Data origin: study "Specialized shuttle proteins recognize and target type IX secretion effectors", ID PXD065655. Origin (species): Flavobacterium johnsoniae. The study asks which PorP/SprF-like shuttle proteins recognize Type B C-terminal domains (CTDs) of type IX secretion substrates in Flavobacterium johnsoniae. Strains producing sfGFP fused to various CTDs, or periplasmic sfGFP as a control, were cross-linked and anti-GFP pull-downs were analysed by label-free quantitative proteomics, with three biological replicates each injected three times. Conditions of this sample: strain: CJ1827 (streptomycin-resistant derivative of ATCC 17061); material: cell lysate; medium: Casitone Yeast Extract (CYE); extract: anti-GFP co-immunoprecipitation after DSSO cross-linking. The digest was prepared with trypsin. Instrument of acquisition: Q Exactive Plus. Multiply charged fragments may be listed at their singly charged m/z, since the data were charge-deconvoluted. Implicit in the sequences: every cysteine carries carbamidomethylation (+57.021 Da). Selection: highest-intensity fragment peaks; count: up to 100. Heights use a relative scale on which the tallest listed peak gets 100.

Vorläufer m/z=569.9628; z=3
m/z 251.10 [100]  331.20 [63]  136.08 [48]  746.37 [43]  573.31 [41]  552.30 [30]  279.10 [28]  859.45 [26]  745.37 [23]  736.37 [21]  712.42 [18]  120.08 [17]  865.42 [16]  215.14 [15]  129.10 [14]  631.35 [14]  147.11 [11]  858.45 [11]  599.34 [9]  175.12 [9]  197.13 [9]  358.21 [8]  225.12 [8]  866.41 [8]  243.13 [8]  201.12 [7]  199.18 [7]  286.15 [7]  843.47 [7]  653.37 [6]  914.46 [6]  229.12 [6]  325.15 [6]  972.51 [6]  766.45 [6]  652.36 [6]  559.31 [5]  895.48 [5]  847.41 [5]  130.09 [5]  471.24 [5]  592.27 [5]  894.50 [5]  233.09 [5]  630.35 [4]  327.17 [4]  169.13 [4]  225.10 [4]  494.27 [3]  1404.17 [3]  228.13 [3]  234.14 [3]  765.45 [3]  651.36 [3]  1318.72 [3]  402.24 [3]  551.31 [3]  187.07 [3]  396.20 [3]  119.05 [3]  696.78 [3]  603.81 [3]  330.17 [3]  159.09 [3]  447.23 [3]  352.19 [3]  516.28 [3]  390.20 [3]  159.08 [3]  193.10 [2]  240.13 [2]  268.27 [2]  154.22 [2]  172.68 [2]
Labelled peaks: 175.12 (y1), 402.24 (y3), 516.28 (y4), 573.31 (y5), 736.37 (y6), 865.42 (y7), 599.34 (b5), 712.42 (b6), 843.47 (b7), 972.51 (b8), 286.15 (y2-17), 847.41 (y7-18), 169.13 (b3-18^2+), 234.14 (b4-17^2+), 136.08 (immonium Y)
Best match: KIIEDIMEYGNVQR
Probability: 99%
Also possible: none
Precursor mass error: +0.2 ppm | Intensity explained: 25% | Backbone bonds with an ion: 8 of 13